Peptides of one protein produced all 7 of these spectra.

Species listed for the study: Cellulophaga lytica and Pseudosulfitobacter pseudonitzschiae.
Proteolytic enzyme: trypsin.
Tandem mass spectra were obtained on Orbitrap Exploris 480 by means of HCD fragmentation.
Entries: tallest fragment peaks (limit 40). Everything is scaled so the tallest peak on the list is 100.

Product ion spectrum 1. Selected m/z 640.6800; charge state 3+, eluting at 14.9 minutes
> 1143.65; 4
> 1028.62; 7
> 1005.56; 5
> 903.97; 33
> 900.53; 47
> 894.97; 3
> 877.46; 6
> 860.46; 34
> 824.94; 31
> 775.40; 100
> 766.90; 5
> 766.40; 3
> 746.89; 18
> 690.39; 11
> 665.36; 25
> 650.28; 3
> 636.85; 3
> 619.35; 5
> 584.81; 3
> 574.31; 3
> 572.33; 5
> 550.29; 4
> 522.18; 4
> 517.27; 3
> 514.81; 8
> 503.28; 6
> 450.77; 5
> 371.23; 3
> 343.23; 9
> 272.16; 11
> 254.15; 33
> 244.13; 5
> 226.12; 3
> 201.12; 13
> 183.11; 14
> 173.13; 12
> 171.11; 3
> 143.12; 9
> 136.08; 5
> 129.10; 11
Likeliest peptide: LSAVGYGEDKPIATNKTR
P(correct): 99%
Assigned peaks: 619.35: y5 | 690.39: y6 | 900.53: y8 | 450.77: y8²⁺ | 1028.62: y9 | 514.81: y9²⁺ | 1143.65: y10 | 572.33: y10²⁺ | 636.85: y11²⁺ | 665.36: y12²⁺ | 746.89: y13²⁺ | 775.40: y14²⁺ | 824.94: y15²⁺ | 550.29: y15³⁺ | 860.46: y16²⁺ | 903.97: y17²⁺ | 201.12: b2 | 272.16: b3 | 371.23: b4 | 766.40: y14-H2O²⁺ | 766.90: y14-NH3²⁺ | 894.97: y17-H2O²⁺ | 183.11: b2-H2O | 254.15: b3-H2O | 173.13: a2 | 343.23: a4 | 143.12: internal-AV-CO | 171.11: internal-AV | 244.13: internal-DK | 136.08: imm(Y)

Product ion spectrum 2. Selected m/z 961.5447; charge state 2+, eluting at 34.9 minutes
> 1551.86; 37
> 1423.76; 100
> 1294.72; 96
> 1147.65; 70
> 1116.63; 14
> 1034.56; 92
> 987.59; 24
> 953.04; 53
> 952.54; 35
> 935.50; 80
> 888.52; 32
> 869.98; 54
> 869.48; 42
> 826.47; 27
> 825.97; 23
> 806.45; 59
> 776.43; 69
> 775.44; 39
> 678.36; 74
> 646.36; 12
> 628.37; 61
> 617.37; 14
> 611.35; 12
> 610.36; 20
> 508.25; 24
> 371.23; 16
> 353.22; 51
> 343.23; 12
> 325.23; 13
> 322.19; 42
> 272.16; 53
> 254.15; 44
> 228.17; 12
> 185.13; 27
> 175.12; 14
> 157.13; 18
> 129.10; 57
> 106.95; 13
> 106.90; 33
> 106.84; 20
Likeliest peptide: ALSVKEFLVEKGIGEFR
P(correct): 99%
Assigned peaks: 175.12: y1 | 322.19: y2 | 508.25: y4 | 678.36: y6 | 806.45: y7 | 935.50: y8 | 1034.56: y9 | 1147.65: y10 | 1294.72: y11 | 1423.76: y12 | 1551.86: y13 | 776.43: y13²⁺ | 825.97: y14²⁺ | 869.48: y15²⁺ | 185.13: b2 | 272.16: b3 | 371.23: b4 | 628.37: b6 | 775.44: b7 | 888.52: b8 | 987.59: b9 | 1116.63: b10 | 254.15: b3-H2O | 353.22: b4-H2O | 610.36: b6-H2O | 157.13: a2 | 343.23: a4 | 952.54: precursor-H2O²⁺ | 953.04: precursor-NH3²⁺ | 228.17: internal-VK | 826.47: y14²⁺ M+1 | 869.98: y15²⁺ M+1

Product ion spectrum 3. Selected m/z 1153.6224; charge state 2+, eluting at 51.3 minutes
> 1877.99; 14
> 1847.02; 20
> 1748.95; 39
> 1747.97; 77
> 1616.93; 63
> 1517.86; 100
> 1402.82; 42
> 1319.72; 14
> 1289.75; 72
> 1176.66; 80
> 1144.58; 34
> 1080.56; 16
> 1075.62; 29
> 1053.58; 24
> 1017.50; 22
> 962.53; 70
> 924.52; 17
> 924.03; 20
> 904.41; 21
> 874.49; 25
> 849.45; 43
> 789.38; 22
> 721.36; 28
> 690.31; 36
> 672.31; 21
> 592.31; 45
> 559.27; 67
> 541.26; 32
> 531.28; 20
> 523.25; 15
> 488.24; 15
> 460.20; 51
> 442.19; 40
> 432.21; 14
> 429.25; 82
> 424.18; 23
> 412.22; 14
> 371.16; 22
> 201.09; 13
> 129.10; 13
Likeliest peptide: AESTAVMVDIITILKEYPNAK
P(correct): 99%
Assigned peaks: 429.25: y4 | 592.31: y5 | 721.36: y6 | 849.45: y7 | 962.53: y8 | 1075.62: y9 | 1176.66: y10 | 1289.75: y11 | 1402.82: y12 | 1517.86: y13 | 1616.93: y14 | 1747.97: y15 | 874.49: y15²⁺ | 1847.02: y16 | 924.03: y16²⁺ | 1053.58: y19²⁺ | 201.09: b2 | 460.20: b5 | 559.27: b6 | 690.31: b7 | 789.38: b8 | 904.41: b9 | 1017.50: b10 | 1877.99: b17 | 1080.56: b20²⁺ | 129.10: y1-H2O | 412.22: y4-NH3 | 371.16: b4-H2O | 442.19: b5-H2O | 541.26: b6-H2O | 672.31: b7-H2O | 432.21: a5 | 531.28: a6

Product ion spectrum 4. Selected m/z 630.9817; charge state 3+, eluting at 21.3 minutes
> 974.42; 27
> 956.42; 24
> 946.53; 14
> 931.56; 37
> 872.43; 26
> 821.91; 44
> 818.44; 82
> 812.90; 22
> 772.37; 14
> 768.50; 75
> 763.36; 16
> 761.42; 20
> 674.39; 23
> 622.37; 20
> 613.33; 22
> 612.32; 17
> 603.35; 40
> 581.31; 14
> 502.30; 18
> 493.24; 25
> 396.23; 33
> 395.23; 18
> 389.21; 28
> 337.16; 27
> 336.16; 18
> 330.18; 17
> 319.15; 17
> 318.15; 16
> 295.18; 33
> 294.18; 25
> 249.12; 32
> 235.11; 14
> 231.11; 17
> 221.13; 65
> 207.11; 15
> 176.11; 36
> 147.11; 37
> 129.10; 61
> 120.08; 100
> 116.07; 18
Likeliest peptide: FTVEGHTDSVGSATLNQK
P(correct): 99%
Assigned peaks: 147.11: y1 | 389.21: y3 | 502.30: y4 | 603.35: y5 | 674.39: y6 | 761.42: y7 | 818.44: y8 | 821.91: y16²⁺ | 872.43: y17²⁺ | 249.12: b2 | 974.42: b9 | 129.10: y1-H2O | 763.36: y15-H2O²⁺ | 812.90: y16-H2O²⁺ | 231.11: b2-H2O | 330.18: b3-H2O | 956.42: b9-H2O | 221.13: a2 | 120.08: imm(F)

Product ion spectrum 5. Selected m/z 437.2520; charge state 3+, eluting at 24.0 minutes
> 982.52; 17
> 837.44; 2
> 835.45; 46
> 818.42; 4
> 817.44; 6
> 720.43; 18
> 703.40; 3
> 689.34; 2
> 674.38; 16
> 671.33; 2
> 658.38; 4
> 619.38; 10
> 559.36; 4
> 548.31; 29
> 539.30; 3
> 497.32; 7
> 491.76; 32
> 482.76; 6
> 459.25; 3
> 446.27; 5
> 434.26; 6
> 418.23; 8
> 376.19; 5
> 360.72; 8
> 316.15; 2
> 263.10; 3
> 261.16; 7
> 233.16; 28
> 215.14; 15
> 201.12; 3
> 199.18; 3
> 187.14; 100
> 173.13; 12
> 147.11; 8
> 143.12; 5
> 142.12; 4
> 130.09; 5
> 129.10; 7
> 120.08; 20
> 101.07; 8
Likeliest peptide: TILFDTGKSSIK
P(correct): 99%
Assigned peaks: 147.11: y1 | 434.26: y4 | 619.38: y6 | 720.43: y7 | 360.72: y7²⁺ | 835.45: y8 | 418.23: y8²⁺ | 982.52: y9 | 491.76: y9²⁺ | 548.31: y10²⁺ | 215.14: b2 | 129.10: y1-H2O | 130.09: y1-NH3 | 703.40: y7-NH3 | 817.44: y8-H2O | 818.42: y8-NH3 | 482.76: y9-H2O²⁺ | 539.30: y10-H2O²⁺ | 187.14: a2 | 173.13: internal-SI-CO | 201.12: internal-SI | 233.16: internal-LF-CO | 261.16: internal-LF | 263.10: internal-FD | 376.19: internal-LFD | 120.08: imm(F)

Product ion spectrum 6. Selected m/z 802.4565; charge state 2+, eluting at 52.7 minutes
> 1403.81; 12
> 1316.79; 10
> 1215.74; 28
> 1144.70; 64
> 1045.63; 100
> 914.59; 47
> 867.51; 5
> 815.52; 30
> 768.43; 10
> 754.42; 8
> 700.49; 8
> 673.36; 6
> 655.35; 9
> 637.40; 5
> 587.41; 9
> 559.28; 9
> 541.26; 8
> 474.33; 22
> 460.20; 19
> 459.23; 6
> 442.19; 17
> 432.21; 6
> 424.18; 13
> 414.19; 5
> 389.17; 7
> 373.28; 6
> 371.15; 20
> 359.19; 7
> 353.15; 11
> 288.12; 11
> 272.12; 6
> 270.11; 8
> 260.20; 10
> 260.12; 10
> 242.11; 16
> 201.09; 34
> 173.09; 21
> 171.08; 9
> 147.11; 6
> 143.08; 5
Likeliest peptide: AESTAVMVDIITILK
P(correct): 99%
Assigned peaks: 147.11: y1 | 260.20: y2 | 373.28: y3 | 474.33: y4 | 587.41: y5 | 700.49: y6 | 815.52: y7 | 914.59: y8 | 1045.63: y9 | 1144.70: y10 | 1215.74: y11 | 1316.79: y12 | 1403.81: y13 | 201.09: b2 | 288.12: b3 | 389.17: b4 | 460.20: b5 | 559.28: b6 | 270.11: b3-H2O | 371.15: b4-H2O | 442.19: b5-H2O | 541.26: b6-H2O | 173.09: a2 | 260.12: a3 | 432.21: a5 | 359.19: internal-STAV | 459.23: internal-MVDI

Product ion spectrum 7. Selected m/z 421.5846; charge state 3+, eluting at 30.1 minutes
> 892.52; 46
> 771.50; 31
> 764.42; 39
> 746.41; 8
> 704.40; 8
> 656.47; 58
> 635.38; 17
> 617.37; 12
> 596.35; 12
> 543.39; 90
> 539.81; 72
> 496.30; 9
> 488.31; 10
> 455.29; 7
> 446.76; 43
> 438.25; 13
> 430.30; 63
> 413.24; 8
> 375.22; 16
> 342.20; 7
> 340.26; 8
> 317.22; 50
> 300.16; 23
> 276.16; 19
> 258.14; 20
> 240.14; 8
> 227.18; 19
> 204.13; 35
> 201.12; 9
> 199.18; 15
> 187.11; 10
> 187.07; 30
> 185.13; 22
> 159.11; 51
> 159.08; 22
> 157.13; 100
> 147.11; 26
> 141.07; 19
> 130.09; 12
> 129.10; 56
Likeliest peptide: ALSVKEFLVEK
P(correct): 99%
Assigned peaks: 147.11: y1 | 276.16: y2 | 375.22: y3 | 488.31: y4 | 635.38: y5 | 764.42: y6 | 892.52: y7 | 446.76: y7²⁺ | 496.30: y8²⁺ | 539.81: y9²⁺ | 596.35: y10²⁺ | 185.13: b2 | 129.10: y1-H2O | 130.09: y1-NH3 | 258.14: y2-H2O | 617.37: y5-H2O | 746.41: y6-H2O | 438.25: y7-NH3²⁺ | 157.13: a2 | 159.11: internal-SV-CO | 187.11: internal-SV | 201.12: internal-LS | 342.20: internal-LVE
Probable second peptide in the scan: ADILILGK, 2+, precursor 421.77. Ions: 187.07: b2 | 204.13: y2 | 300.16: b3 | 317.22: y3 | 413.24: b4 | 430.30: y4 | 543.39: y5 | 656.47: y6 | 771.50: y7

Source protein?
OmpA/MotB domain protein (Celly_1243, F0RGP2, Cellulophaga lytica).

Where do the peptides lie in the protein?
TILFDTGKSSIK (347-358), AESTAVMVDIITILK (359-373), AESTAVMVDIITILKEYPNAK (359-379), FTVEGHTDSVGSATLNQK (380-397), ALSVKEFLVEK (403-413), ALSVKEFLVEKGIGEFR (403-419), LSAVGYGEDKPIATNKTR (420-437).

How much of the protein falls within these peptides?
They cover 86 of 452 residues (19%).